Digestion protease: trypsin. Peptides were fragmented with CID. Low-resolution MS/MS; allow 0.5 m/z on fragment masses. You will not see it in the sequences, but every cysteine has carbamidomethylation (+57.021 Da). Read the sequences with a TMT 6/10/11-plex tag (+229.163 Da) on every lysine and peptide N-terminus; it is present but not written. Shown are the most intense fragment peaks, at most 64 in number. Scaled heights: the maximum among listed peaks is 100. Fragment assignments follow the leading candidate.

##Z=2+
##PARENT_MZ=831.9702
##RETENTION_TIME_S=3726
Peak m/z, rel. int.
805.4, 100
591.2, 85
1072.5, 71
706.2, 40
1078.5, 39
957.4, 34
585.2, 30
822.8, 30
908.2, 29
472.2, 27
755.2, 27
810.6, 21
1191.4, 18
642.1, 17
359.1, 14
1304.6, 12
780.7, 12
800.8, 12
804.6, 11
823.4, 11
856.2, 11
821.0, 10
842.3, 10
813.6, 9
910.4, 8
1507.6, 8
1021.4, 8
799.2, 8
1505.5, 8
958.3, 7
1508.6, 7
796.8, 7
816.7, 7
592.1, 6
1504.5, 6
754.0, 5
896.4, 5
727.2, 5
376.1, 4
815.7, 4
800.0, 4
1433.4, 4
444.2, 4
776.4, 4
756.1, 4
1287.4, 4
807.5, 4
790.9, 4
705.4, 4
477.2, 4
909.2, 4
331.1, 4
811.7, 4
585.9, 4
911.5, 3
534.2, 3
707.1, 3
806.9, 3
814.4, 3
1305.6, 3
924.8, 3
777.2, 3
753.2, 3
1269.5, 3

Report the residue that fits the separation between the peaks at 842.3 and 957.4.
The observed gap, 115.1, agrees with the residue mass of aspartate (D), 115.0.

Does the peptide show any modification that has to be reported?
No, none to report.

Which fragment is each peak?
376.1 is y1; 477.2 is y2; 534.2 is y3; 591.2 is y4; 706.2 is y5; 821.0 is y6; 908.2 is y7; 1021.4 is y8; 1078.5 is y9; 1191.4 is y10; 1304.6 is y11; 359.1 is b1; 472.2 is b2; 585.2 is b3; 642.1 is b4; 755.2 is b5; 842.3 is b6; 957.4 is b7; 1072.5 is b8; 1287.4 is b11; 1269.5 is b11-18; 331.1 is a1; 444.2 is a2; 727.2 is a5; 822.8 is p-18^2+; 592.1 is y4 isotope; 707.1 is y5 isotope; 756.1 is b5 isotope; 909.2 is y7 isotope; 958.3 is b7 isotope; 1305.6 is y11 isotope

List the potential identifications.
ELLGLSDDGGTK (confidence 99%)

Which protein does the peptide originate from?
GTPase-activating Rap/Ran-GAP domain-like protein 3 (Garnl3, Q3V0G7), residues 936 to 947.